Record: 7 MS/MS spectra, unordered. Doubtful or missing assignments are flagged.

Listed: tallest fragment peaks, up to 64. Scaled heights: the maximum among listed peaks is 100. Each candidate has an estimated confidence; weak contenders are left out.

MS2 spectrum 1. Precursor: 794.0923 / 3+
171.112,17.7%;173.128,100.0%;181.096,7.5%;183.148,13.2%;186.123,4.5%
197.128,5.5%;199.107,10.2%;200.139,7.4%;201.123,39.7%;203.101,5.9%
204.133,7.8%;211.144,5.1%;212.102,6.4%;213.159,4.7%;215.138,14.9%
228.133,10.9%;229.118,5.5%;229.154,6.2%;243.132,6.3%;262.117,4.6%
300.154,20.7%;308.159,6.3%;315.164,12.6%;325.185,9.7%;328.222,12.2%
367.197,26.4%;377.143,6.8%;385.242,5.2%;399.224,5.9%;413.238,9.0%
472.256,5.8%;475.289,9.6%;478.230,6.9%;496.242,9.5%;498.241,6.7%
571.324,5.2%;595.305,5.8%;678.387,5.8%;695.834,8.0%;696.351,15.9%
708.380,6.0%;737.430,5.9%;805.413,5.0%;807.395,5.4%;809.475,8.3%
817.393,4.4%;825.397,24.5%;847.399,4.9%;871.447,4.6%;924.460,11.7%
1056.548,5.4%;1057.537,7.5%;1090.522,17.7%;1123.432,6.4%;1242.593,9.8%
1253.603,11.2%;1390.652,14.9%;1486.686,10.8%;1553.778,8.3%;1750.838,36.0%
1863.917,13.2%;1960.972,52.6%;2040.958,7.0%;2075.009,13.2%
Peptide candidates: not identified

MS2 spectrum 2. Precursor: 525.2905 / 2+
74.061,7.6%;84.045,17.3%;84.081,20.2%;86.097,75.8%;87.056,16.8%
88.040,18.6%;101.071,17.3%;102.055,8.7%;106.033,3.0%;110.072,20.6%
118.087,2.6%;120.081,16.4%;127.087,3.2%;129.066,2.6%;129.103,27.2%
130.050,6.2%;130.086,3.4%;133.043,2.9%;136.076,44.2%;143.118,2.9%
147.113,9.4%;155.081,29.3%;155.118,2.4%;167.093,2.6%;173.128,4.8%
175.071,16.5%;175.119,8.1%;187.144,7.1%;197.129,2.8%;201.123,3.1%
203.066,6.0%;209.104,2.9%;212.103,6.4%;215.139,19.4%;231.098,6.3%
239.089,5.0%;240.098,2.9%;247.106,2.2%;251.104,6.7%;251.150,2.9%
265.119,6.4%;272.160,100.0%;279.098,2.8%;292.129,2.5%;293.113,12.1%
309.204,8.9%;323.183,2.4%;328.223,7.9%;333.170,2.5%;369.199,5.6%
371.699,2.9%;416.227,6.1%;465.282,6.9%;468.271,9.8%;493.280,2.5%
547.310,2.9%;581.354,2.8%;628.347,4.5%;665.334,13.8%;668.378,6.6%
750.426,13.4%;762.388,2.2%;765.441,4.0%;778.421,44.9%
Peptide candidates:
1. KGHAVGDIPGV, 0.95
Labelled peaks:
74.061,7.6% (n/a);84.045,17.3% (n/a);84.081,20.2% (immonium K-NH3);86.097,75.8% (immonium L/I);87.056,16.8% (n/a)
88.040,18.6% (immonium D);101.071,17.3% (n/a);102.055,8.7% (n/a);106.033,3.0% (n/a);110.072,20.6% (immonium H)
118.087,2.6% (y1);120.081,16.4% (n/a);127.087,3.2% (n/a);129.066,2.6% (n/a);129.103,27.2% (n/a)
130.050,6.2% (n/a);130.086,3.4% (n/a);133.043,2.9% (n/a);136.076,44.2% (n/a);143.118,2.9% (n/a)
147.113,9.4% (n/a);155.081,29.3% (n/a);155.118,2.4% (n/a);167.093,2.6% (n/a);173.128,4.8% (n/a)
175.071,16.5% (n/a);175.119,8.1% (n/a);187.144,7.1% (n/a);197.129,2.8% (n/a);201.123,3.1% (n/a)
203.066,6.0% (n/a);209.104,2.9% (n/a);212.103,6.4% (n/a);215.139,19.4% (n/a);231.098,6.3% (n/a)
239.089,5.0% (n/a);240.098,2.9% (n/a);247.106,2.2% (n/a);251.104,6.7% (n/a);251.150,2.9% (n/a)
265.119,6.4% (n/a);272.160,100.0% (y3);279.098,2.8% (n/a);292.129,2.5% (n/a);293.113,12.1% (n/a)
309.204,8.9% (n/a);323.183,2.4% (b3);328.223,7.9% (n/a);333.170,2.5% (b7(2+));369.199,5.6% (n/a)
371.699,2.9% (n/a);416.227,6.1% (n/a);465.282,6.9% (n/a);468.271,9.8% (n/a);493.280,2.5% (b5)
547.310,2.9% (n/a);581.354,2.8% (n/a);628.347,4.5% (n/a);665.334,13.8% (b7);668.378,6.6% (n/a)
750.426,13.4% (a8);762.388,2.2% (n/a);765.441,4.0% (n/a);778.421,44.9% (b8)

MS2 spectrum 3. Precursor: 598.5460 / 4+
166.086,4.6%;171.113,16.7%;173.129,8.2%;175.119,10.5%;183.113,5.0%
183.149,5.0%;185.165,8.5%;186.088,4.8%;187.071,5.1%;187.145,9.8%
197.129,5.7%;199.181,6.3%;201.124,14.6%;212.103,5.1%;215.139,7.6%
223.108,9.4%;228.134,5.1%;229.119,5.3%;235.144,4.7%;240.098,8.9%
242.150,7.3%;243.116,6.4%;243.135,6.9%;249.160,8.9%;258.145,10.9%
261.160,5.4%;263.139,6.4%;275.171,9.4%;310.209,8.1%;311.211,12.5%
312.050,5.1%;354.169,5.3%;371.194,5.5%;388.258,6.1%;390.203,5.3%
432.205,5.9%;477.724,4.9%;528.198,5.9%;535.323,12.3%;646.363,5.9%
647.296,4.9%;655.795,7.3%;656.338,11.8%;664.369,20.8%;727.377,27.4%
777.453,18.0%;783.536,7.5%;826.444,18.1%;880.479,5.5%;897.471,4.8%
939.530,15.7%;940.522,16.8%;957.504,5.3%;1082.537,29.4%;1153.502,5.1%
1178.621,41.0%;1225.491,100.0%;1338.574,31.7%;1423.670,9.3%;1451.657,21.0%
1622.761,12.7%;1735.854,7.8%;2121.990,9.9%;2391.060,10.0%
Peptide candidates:
1. AVVGEEALTSDDLLYLEFLQK, carrying a calcium ion in place of two protons (+37.947 Da) at an undetermined site, 0.90
Labelled peaks:
166.086,4.6% (n/a);171.113,16.7% (b2);173.129,8.2% (n/a);175.119,10.5% (n/a);183.113,5.0% (n/a)
183.149,5.0% (n/a);185.165,8.5% (n/a);186.088,4.8% (n/a);187.071,5.1% (int. GE);187.145,9.8% (int. LT-CO)
197.129,5.7% (int. LT-H2O);199.181,6.3% (n/a);201.124,14.6% (n/a);212.103,5.1% (n/a);215.139,7.6% (int. LT)
223.108,9.4% (n/a);228.134,5.1% (n/a);229.119,5.3% (n/a);235.144,4.7% (n/a);240.098,8.9% (n/a)
242.150,7.3% (int. LQ);243.116,6.4% (n/a);243.135,6.9% (int. LE);249.160,8.9% (n/a);258.145,10.9% (y2-NH3)
261.160,5.4% (int. FL);263.139,6.4% (n/a);275.171,9.4% (y2);310.209,8.1% (n/a);311.211,12.5% (n/a)
312.050,5.1% (n/a);354.169,5.3% (n/a);371.194,5.5% (n/a);388.258,6.1% (y3);390.203,5.3% (int. LEF)
432.205,5.9% (n/a);477.724,4.9% (n/a);528.198,5.9% (n/a);535.323,12.3% (y4);646.363,5.9% (y5-H2O)
647.296,4.9% (n/a);655.795,7.3% (n/a);656.338,11.8% (n/a);664.369,20.8% (y5);727.377,27.4% (n/a)
777.453,18.0% (y6);783.536,7.5% (n/a);826.444,18.1% (n/a);880.479,5.5% (n/a);897.471,4.8% (n/a)
939.530,15.7% (n/a);940.522,16.8% (y7);957.504,5.3% (n/a);1082.537,29.4% (n/a);1153.502,5.1% (n/a)
1178.621,41.0% (n/a);1225.491,100.0% (b12);1338.574,31.7% (b13);1423.670,9.3% (a14);1451.657,21.0% (b14)
1622.761,12.7% (y13);1735.854,7.8% (y14);2121.990,9.9% (y18);2391.060,10.0% (n/a)

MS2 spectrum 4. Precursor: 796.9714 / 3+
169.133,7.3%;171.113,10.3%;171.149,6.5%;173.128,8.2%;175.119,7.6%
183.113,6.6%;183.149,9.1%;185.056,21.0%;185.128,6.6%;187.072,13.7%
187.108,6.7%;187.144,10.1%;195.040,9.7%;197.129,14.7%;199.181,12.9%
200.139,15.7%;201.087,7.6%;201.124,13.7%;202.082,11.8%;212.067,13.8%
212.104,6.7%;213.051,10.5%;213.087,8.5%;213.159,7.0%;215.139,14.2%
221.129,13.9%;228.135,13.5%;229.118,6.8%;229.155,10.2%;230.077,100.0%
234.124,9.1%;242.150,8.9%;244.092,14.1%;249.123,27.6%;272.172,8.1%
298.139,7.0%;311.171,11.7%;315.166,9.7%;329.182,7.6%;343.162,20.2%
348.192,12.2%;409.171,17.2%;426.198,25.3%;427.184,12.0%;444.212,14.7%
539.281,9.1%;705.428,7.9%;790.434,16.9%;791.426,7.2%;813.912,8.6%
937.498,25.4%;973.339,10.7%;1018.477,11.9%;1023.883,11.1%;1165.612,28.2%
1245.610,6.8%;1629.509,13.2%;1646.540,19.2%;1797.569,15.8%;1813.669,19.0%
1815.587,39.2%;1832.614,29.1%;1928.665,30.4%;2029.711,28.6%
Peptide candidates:
1. DNLTLWTSENQGDEGDAGEGEN and a calcium ion in place of two protons (+37.947 Da), position not fixed by the fragments, 0.40
Labelled peaks:
169.133,7.3% (n/a);171.113,10.3% (n/a);171.149,6.5% (n/a);173.128,8.2% (n/a);175.119,7.6% (n/a)
183.113,6.6% (n/a);183.149,9.1% (n/a);185.056,21.0% (n/a);185.128,6.6% (n/a);187.072,13.7% (int. EG)
187.108,6.7% (n/a);187.144,10.1% (int. LT-CO);195.040,9.7% (n/a);197.129,14.7% (int. LT-H2O);199.181,12.9% (n/a)
200.139,15.7% (int. NL-CO);201.087,7.6% (n/a);201.124,13.7% (n/a);202.082,11.8% (a2);212.067,13.8% (b2-H2O)
212.104,6.7% (n/a);213.051,10.5% (b2-NH3);213.087,8.5% (n/a);213.159,7.0% (n/a);215.139,14.2% (int. LT)
221.129,13.9% (n/a);228.135,13.5% (int. NL);229.118,6.8% (n/a);229.155,10.2% (n/a);230.077,100.0% (b2)
234.124,9.1% (n/a);242.150,8.9% (n/a);244.092,14.1% (y2-H2O);249.123,27.6% (n/a);272.172,8.1% (n/a)
298.139,7.0% (n/a);311.171,11.7% (int. NLT-H2O);315.166,9.7% (a3);329.182,7.6% (int. NLT);343.162,20.2% (b3)
348.192,12.2% (n/a);409.171,17.2% (n/a);426.198,25.3% (b4-H2O);427.184,12.0% (b4-NH3);444.212,14.7% (b4)
539.281,9.1% (b5-H2O);705.428,7.9% (n/a);790.434,16.9% (n/a);791.426,7.2% (n/a);813.912,8.6% (n/a)
937.498,25.4% (n/a);973.339,10.7% (n/a);1018.477,11.9% (n/a);1023.883,11.1% (n/a);1165.612,28.2% (n/a)
1245.610,6.8% (n/a);1629.509,13.2% (y16-NH3);1646.540,19.2% (y16);1797.569,15.8% (n/a);1813.669,19.0% (b16)
1815.587,39.2% (y17-NH3);1832.614,29.1% (y17);1928.665,30.4% (y18-NH3);2029.711,28.6% (y19-NH3)

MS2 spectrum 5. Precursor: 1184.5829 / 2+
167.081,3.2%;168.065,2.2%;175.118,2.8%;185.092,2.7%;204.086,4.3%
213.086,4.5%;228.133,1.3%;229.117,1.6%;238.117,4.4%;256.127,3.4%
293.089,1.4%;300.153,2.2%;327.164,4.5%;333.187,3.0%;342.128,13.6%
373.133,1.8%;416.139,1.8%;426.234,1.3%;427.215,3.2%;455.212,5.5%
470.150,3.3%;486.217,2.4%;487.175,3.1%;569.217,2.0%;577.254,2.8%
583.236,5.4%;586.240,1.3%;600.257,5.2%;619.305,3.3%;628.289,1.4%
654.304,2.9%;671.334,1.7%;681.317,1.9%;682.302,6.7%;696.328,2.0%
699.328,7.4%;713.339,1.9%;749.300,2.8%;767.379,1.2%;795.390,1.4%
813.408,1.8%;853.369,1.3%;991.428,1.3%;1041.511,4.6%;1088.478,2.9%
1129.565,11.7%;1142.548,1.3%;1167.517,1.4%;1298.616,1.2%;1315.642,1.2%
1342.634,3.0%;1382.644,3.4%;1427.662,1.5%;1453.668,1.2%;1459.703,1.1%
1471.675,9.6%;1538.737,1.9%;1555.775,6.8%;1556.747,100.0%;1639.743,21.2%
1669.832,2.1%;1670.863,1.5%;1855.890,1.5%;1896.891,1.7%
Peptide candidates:
1. IVNGEDAIPGSWPWQVSLQ(deam)DR, 0.80
Labelled peaks:
167.081,3.2% (n/a);168.065,2.2% (n/a);175.118,2.8% (y1);185.092,2.7% (n/a);204.086,4.3% (n/a)
213.086,4.5% (n/a);228.133,1.3% (int. QV);229.117,1.6% (n/a);238.117,4.4% (n/a);256.127,3.4% (n/a)
293.089,1.4% (n/a);300.153,2.2% (int. DAI);327.164,4.5% (n/a);333.187,3.0% (n/a);342.128,13.6% (n/a)
373.133,1.8% (int. GEDA);416.139,1.8% (int. NGED);426.234,1.3% (n/a);427.215,3.2% (n/a);455.212,5.5% (n/a)
470.150,3.3% (n/a);486.217,2.4% (n/a);487.175,3.1% (n/a);569.217,2.0% (n/a);577.254,2.8% (n/a)
583.236,5.4% (n/a);586.240,1.3% (n/a);600.257,5.2% (n/a);619.305,3.3% (y5);628.289,1.4% (b6)
654.304,2.9% (n/a);671.334,1.7% (a7);681.317,1.9% (b7-H2O);682.302,6.7% (b7-NH3);696.328,2.0% (n/a)
699.328,7.4% (b7);713.339,1.9% (n/a);749.300,2.8% (n/a);767.379,1.2% (n/a);795.390,1.4% (b8-NH3)
813.408,1.8% (n/a);853.369,1.3% (n/a);991.428,1.3% (n/a);1041.511,4.6% (n/a);1088.478,2.9% (n/a)
1129.565,11.7% (y9);1142.548,1.3% (n/a);1167.517,1.4% (n/a);1298.616,1.2% (y10-NH3);1315.642,1.2% (y10)
1342.634,3.0% (n/a);1382.644,3.4% (n/a);1427.662,1.5% (n/a);1453.668,1.2% (n/a);1459.703,1.1% (y12)
1471.675,9.6% (n/a);1538.737,1.9% (y13-H2O);1555.775,6.8% (n/a);1556.747,100.0% (y13);1639.743,21.2% (n/a)
1669.832,2.1% (y14);1670.863,1.5% (n/a);1855.890,1.5% (y16);1896.891,1.7% (n/a)

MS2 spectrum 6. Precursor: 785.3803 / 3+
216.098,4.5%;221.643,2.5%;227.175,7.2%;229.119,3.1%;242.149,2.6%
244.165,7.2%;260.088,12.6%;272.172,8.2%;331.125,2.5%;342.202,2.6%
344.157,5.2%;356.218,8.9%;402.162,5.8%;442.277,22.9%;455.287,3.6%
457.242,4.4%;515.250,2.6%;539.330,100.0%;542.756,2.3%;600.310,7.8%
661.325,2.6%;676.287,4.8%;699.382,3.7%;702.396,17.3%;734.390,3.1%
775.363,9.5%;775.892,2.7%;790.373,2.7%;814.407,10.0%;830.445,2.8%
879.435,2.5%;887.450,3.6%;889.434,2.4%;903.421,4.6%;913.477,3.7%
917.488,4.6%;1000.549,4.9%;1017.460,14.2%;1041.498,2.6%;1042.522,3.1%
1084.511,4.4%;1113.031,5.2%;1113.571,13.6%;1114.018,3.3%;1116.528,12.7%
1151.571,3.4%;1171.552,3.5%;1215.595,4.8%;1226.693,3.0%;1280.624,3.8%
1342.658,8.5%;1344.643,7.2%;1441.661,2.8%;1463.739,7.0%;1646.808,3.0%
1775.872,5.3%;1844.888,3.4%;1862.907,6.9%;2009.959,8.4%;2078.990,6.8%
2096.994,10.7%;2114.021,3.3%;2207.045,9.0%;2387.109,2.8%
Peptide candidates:
1. KH(cam)PDADSLYVEEVDVGEAAPR, 0.20
2. (cam)-KHPDADSLYVEEVDVGEAAPR, 0.10
Labelled peaks (best match):
216.098,4.5% (n/a);221.643,2.5% (n/a);227.175,7.2% (n/a);229.119,3.1% (n/a);242.149,2.6% (n/a)
244.165,7.2% (n/a);260.088,12.6% (n/a);272.172,8.2% (y2);331.125,2.5% (n/a);342.202,2.6% (n/a)
344.157,5.2% (n/a);356.218,8.9% (n/a);402.162,5.8% (n/a);442.277,22.9% (n/a);455.287,3.6% (n/a)
457.242,4.4% (y9(2+));515.250,2.6% (n/a);539.330,100.0% (n/a);542.756,2.3% (b9(2+));600.310,7.8% (y6)
661.325,2.6% (n/a);676.287,4.8% (n/a);699.382,3.7% (y7);702.396,17.3% (n/a);734.390,3.1% (n/a)
775.363,9.5% (n/a);775.892,2.7% (n/a);790.373,2.7% (n/a);814.407,10.0% (y8);830.445,2.8% (n/a)
879.435,2.5% (n/a);887.450,3.6% (n/a);889.434,2.4% (n/a);903.421,4.6% (n/a);913.477,3.7% (y9)
917.488,4.6% (n/a);1000.549,4.9% (n/a);1017.460,14.2% (n/a);1041.498,2.6% (n/a);1042.522,3.1% (y10)
1084.511,4.4% (b9);1113.031,5.2% (n/a);1113.571,13.6% (n/a);1114.018,3.3% (n/a);1116.528,12.7% (n/a)
1151.571,3.4% (n/a);1171.552,3.5% (y11);1215.595,4.8% (n/a);1226.693,3.0% (n/a);1280.624,3.8% (n/a)
1342.658,8.5% (n/a);1344.643,7.2% (n/a);1441.661,2.8% (b12);1463.739,7.0% (n/a);1646.808,3.0% (n/a)
1775.872,5.3% (n/a);1844.888,3.4% (n/a);1862.907,6.9% (n/a);2009.959,8.4% (n/a);2078.990,6.8% (n/a)
2096.994,10.7% (n/a);2114.021,3.3% (n/a);2207.045,9.0% (n/a);2387.109,2.8% (n/a)

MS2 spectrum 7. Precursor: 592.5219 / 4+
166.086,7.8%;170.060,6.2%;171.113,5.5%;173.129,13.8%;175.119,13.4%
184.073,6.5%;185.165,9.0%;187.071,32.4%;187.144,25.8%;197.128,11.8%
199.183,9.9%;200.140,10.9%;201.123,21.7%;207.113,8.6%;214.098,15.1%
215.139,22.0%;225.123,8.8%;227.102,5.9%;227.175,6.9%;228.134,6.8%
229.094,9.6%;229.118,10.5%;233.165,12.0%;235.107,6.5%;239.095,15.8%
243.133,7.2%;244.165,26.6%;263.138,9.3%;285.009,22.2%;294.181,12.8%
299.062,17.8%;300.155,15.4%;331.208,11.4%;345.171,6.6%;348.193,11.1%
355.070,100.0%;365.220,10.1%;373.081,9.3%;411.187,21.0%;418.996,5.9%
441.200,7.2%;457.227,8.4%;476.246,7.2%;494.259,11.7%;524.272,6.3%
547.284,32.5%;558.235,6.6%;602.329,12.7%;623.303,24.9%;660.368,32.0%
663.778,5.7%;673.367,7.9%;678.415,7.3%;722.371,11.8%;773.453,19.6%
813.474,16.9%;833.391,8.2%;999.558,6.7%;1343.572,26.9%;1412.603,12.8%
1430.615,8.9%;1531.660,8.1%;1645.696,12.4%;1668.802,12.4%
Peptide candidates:
1. NNLSFIETSALDSTNVEEAFK plus a calcium ion in place of two protons (+37.947 Da), site not determined, 0.40
Labelled peaks:
166.086,7.8% (n/a);170.060,6.2% (n/a);171.113,5.5% (n/a);173.129,13.8% (n/a);175.119,13.4% (n/a)
184.073,6.5% (n/a);185.165,9.0% (n/a);187.071,32.4% (n/a);187.144,25.8% (n/a);197.128,11.8% (n/a)
199.183,9.9% (n/a);200.140,10.9% (n/a);201.123,21.7% (n/a);207.113,8.6% (n/a);214.098,15.1% (n/a)
215.139,22.0% (n/a);225.123,8.8% (n/a);227.102,5.9% (n/a);227.175,6.9% (n/a);228.134,6.8% (n/a)
229.094,9.6% (b2);229.118,10.5% (n/a);233.165,12.0% (n/a);235.107,6.5% (n/a);239.095,15.8% (n/a)
243.133,7.2% (n/a);244.165,26.6% (n/a);263.138,9.3% (n/a);285.009,22.2% (n/a);294.181,12.8% (y2)
299.062,17.8% (n/a);300.155,15.4% (n/a);331.208,11.4% (n/a);345.171,6.6% (n/a);348.193,11.1% (y3-NH3)
355.070,100.0% (n/a);365.220,10.1% (y3);373.081,9.3% (n/a);411.187,21.0% (n/a);418.996,5.9% (n/a)
441.200,7.2% (n/a);457.227,8.4% (n/a);476.246,7.2% (y4-H2O);494.259,11.7% (y4);524.272,6.3% (n/a)
547.284,32.5% (n/a);558.235,6.6% (n/a);602.329,12.7% (n/a);623.303,24.9% (y5);660.368,32.0% (n/a)
663.778,5.7% (n/a);673.367,7.9% (n/a);678.415,7.3% (n/a);722.371,11.8% (y6);773.453,19.6% (n/a)
813.474,16.9% (n/a);833.391,8.2% (n/a);999.558,6.7% (n/a);1343.572,26.9% (b12);1412.603,12.8% (b13-H2O)
1430.615,8.9% (b13);1531.660,8.1% (b14);1645.696,12.4% (b15);1668.802,12.4% (n/a)

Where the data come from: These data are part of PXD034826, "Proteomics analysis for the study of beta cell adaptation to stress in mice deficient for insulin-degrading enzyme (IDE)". The sample material stems from Mus musculus. The proteins had been digested by trypsin. The instrument used was timsTOF. The software merged each recognised isotope cluster into one peak at charge 1.